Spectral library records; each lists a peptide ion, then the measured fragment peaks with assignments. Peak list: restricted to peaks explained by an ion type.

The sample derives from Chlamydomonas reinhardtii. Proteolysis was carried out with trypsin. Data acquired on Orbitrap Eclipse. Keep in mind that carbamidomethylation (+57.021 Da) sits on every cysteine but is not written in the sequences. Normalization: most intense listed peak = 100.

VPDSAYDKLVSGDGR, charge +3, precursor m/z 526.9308
169.133 6 a2+
175.119 7 y1+
197.128 8 b2+
232.140 21 y2+
295.648 9 y6++
371.158 8 internal-PDSA
404.189 14 y4+
473.751 8 y9++
491.220 62 y5+
493.907 100 y14+++
520.932 10 p-H2O+++
521.263 11 p-H2O+++ isotope
521.599 15 p-H2O+++ 2nd isotope
546.280 7 y10-H2O++
590.289 24 y6+
634.320 8 y12++
649.246 8 internal-PDSAYD
691.831 26 y13++
703.374 13 y7+
740.357 53 y14++
876.414 10 b8+
Est. probability: 99%

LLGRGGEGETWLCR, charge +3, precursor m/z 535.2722
159.092 38 W immonium
175.119 24 y1+
199.181 68 a2+
227.176 18 b2+
260.139 14 internal-TW-CO
288.134 12 internal-TW
309.147 12 y4-NH3++
317.660 14 y4++
318.123 8 y2-NH3+
335.150 38 y2+
368.184 12 y5++
435.227 10 b9++
435.730 11 b9++ isotope
448.233 100 y3+
634.312 60 y4+
683.383 9 b7+
689.319 26 y12++
735.360 42 y5+
740.405 17 b8+
745.862 11 y13++
841.452 11 a9+
869.446 39 b9+
970.493 21 b10+
Est. probability: 99%